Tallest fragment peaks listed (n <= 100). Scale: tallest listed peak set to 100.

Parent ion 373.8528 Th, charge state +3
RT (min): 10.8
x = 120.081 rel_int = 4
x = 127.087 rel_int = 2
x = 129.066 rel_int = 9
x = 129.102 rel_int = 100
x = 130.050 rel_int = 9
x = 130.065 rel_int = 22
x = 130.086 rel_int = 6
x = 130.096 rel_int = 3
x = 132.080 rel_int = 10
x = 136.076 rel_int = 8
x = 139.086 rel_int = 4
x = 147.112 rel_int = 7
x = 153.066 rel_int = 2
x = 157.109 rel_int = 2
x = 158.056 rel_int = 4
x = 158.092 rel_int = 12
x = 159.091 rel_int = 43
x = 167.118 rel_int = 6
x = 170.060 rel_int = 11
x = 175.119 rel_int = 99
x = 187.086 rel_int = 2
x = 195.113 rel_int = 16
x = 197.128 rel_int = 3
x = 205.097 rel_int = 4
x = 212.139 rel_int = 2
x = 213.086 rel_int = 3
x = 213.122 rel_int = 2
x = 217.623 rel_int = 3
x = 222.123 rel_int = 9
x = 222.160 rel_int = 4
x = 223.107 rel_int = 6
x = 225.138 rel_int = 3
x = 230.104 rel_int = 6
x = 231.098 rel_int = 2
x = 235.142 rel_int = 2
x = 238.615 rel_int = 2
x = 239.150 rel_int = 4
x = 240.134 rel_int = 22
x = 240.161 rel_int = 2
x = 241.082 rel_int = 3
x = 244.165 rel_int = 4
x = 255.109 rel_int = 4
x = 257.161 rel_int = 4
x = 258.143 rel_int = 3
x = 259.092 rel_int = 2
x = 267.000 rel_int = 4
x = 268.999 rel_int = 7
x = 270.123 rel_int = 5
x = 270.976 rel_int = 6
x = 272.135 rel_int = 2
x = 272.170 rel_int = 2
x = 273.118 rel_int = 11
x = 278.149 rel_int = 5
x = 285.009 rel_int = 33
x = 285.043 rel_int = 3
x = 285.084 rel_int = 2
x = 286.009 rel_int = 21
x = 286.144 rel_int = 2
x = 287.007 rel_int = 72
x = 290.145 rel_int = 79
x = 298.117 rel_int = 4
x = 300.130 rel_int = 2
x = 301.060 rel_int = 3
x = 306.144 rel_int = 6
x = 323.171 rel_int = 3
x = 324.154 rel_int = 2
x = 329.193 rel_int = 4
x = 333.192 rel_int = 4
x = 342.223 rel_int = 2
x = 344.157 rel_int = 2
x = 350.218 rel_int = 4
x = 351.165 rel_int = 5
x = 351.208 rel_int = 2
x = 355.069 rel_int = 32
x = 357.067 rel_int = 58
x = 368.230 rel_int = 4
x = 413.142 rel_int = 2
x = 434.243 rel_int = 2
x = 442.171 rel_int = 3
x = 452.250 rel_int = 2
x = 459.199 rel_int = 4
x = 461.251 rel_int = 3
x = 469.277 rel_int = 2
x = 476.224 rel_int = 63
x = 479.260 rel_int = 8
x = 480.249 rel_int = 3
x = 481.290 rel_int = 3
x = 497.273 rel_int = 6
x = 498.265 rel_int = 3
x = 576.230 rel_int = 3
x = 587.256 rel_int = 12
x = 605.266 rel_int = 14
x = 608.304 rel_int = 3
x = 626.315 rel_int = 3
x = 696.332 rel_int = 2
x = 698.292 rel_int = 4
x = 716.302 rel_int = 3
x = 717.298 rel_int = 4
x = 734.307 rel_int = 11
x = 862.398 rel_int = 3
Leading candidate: EKKEEWDR
Confidence: 99%
Molecular formula: C48H74N14O17
Bonds covered: 6 of 7
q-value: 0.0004
Organism: Mus musculus
Observed mass: 1118.537 Da
Residues whose order the peaks leave open: E1-K2
Peak assignments: 175.119 y1 | 290.145 y2 | 476.224 y3 | 238.615 y3++ | 605.266 y4 | 734.307 y5 | 862.398 y6 | 258.143 b2 | 157.109 y1-H2O | 158.092 y1-NH3 | 272.135 y2-H2O | 273.118 y2-NH3 | 459.199 y3-NH3 | 230.104 y3-NH3++ | 587.256 y4-H2O | 716.302 y5-H2O | 240.134 b2-H2O | 368.230 b3-H2O | 497.273 b4-H2O | 626.315 b5-H2O | 159.091 immonium W

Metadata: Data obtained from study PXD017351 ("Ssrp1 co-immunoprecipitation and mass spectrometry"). Biological source: Mus musculus. Sample details: strain: E14 embryonic stem cells; material: cells; treatment: bait: 3HA-Ssrp1; extract: anti-HA immunoprecipitation. The digesting enzyme was trypsin. Acquisition details: instrument Q Exactive, fragmentation HCD.